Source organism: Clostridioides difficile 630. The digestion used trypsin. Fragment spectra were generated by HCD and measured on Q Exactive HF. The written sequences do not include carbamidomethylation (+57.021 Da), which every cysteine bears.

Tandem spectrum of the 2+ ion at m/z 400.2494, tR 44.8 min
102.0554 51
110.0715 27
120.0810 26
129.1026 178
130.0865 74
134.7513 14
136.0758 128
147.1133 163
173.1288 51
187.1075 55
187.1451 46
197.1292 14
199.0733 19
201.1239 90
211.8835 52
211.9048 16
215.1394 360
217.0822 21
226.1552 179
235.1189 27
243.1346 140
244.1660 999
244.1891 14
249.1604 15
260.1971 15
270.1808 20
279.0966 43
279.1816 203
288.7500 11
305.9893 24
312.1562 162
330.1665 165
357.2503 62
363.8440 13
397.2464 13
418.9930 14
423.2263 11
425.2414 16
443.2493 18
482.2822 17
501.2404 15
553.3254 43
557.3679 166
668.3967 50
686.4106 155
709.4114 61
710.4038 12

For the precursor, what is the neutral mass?
The expression (m/z − 1.00728) × 2 evaluates to 798.484 Da.

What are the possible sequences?
IESIIPK (firm, 99%)

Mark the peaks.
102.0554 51 immonium E
110.0715 27 ?
120.0810 26 ?
129.1026 178 y1-H2O
130.0865 74 y1-NH3
134.7513 14 ?
136.0758 128 ?
147.1133 163 y1
173.1288 51 int SI-CO
187.1075 55 ?
187.1451 46 ?
197.1292 14 ?
199.0733 19 int ES-H2O
201.1239 90 int SI
211.8835 52 ?
211.9048 16 ?
215.1394 360 a2
217.0822 21 int ES
226.1552 179 y2-H2O
235.1189 27 ?
243.1346 140 b2
244.1660 999 y2
244.1891 14 ?
249.1604 15 ?
260.1971 15 ?
270.1808 20 y5-H2O²⁺
279.0966 43 ?
279.1816 203 ?
288.7500 11 ?
305.9893 24 ?
312.1562 162 b3-H2O
330.1665 165 b3
357.2503 62 y3
363.8440 13 ?
397.2464 13 ?
418.9930 14 ?
423.2263 11 ?
425.2414 16 b4-H2O
443.2493 18 b4
482.2822 17 ?
501.2404 15 ?
553.3254 43 ?
557.3679 166 y5
668.3967 50 y6-H2O
686.4106 155 y6
709.4114 61 ?
710.4038 12 ?

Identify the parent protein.
Flavodoxin (CD630_28250, Q183R0), residues 99 to 105.

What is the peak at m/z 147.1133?
m/z 147.1133 represents y1, namely the last residue (K), charge 1+.

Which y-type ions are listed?
y1, y2, y3, y5 and y6.

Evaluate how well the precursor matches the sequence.
Since the calculated m/z is 400.2498, the error works out to -1.1 ppm.